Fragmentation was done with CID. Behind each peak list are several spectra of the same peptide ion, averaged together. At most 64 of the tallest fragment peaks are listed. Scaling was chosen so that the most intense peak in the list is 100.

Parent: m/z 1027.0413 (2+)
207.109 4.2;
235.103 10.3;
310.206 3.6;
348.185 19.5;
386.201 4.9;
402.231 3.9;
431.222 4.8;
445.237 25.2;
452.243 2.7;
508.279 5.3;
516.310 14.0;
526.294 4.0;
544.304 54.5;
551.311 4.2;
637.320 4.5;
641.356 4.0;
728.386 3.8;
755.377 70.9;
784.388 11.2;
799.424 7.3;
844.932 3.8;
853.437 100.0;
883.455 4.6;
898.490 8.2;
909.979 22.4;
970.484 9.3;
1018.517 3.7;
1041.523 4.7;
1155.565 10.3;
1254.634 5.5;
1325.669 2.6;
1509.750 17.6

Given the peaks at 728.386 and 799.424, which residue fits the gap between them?
Observed 71.038, residue mass 71.037, matched to alanine (A).

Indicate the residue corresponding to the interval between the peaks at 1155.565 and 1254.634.
Peak-to-peak difference 99.069; matches valine (V), residue mass 99.068.

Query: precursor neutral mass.
2052.068 Da, i.e. (m/z − 1.00728) × 2.

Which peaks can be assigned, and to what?
207.109 [a2], 235.103 [b2], 310.206 [int LPV], 348.185 [b3], 445.237 [b4], 452.243 [int PVPSA], 508.279 [y4], 516.310 [a5], 526.294 [b5-H2O], 544.304 [b5], 551.311 [int PVPSAV], 637.320 [y5], 641.356 [b6], 728.386 [b7], 755.377 [y14 2+], 784.388 [y6], 799.424 [b8], 844.932 [y16-NH3 2+], 853.437 [y16 2+], 883.455 [y7], 898.490 [b9], 909.979 [y17 2+], 970.484 [y8], 1018.517 [prec-NH3 2+], 1041.523 [y9], 1155.565 [y10], 1254.634 [y11], 1325.669 [y12], 1509.750 [y14]

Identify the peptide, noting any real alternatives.
1. SFLPVPSAVNASVFESFVR, probability 0.99

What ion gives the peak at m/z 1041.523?
m/z 1041.523 = y9; the last 9 residues (ASVFESFVR), charge 1+.

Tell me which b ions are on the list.
b2, b3, b4, b5, b6, b7, b8 and b9.